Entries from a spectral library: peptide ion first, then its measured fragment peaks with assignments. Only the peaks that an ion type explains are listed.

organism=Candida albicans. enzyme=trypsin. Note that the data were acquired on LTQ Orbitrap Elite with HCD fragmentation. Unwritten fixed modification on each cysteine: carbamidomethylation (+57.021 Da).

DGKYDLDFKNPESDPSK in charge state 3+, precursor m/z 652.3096
120.082 : 0.20 = imm F
129.103 : 1.00 = y1-H2O
130.087 : 0.14 = y1-NH3
136.076 : 0.47 = imm Y
147.114 : 0.25 = y1
234.146 : 0.13 = y2
283.142 : 0.09 = b3-H2O
301.154 : 0.06 = b3
313.189 : 0.06 = y3-H2O
331.200 : 0.50 = y3
380.182 : 0.05 = y7²⁺
429.163 : 0.11 = int(PESD)
464.218 : 0.07 = b4
533.260 : 0.06 = y5
692.330 : 0.05 = b6
759.356 : 0.29 = y7
807.357 : 0.09 = b7
873.396 : 0.11 = y8
Estimated confidence: firm